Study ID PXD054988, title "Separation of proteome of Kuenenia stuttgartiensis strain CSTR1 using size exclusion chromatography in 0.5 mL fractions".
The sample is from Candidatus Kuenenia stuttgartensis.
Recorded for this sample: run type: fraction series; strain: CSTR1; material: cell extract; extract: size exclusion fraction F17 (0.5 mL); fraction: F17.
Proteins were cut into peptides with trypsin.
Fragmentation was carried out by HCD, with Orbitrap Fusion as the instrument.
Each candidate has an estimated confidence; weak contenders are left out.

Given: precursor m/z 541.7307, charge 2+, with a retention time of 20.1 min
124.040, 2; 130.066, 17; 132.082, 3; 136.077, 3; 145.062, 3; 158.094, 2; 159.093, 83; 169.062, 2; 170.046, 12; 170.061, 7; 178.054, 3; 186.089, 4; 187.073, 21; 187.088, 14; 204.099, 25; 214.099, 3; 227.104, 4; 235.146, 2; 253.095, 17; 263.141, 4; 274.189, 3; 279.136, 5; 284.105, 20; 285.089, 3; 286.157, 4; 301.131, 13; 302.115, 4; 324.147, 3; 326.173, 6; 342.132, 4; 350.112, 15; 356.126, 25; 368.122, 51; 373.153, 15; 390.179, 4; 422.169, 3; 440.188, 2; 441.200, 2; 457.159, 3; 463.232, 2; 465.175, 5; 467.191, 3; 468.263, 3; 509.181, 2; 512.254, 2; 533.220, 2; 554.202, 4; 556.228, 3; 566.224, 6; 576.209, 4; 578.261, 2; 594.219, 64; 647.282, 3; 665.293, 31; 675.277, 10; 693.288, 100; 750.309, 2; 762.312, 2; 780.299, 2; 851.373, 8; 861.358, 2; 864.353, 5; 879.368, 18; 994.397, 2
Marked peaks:
imm W: 159.09
y2-H2O: 186.09
y2-NH3: 187.07
y2: 204.10
internal PE: 227.10
b2: 253.10
internal VW: 286.16
internal WN: 301.13
internal PEV: 326.17
internal DPE: 342.13
b3-H2O: 350.11
b3: 368.12
y3-NH3: 373.15
y3: 390.18
b7^2+: 440.19
internal DPEV: 441.20
internal DDPE: 457.16
b4: 465.18
internal PEVW: 512.25
precursor-NH3^2+: 533.22
a5: 566.22
b5-H2O: 576.21
b5: 594.22
a6: 665.29
b6-H2O: 675.28
b6: 693.29
a7: 851.37
b7-H2O: 861.36
b7: 879.37
Proposed sequence: HDDPEVWNA
Probability: 99%
PTMs: none
Chemical formula: C47H63N13O17
Theoretical neutral mass: 1081.4465 Da
Error: +0.3 ppm
Share of listed intensity explained: 75%
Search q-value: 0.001
Organism: Kuenenia stuttgartiensis
Measured neutral mass: 1081.447 Da
Specificity: one end was not made by the enzyme
Order not fixed by the main ion series: H1-D2, N8-A9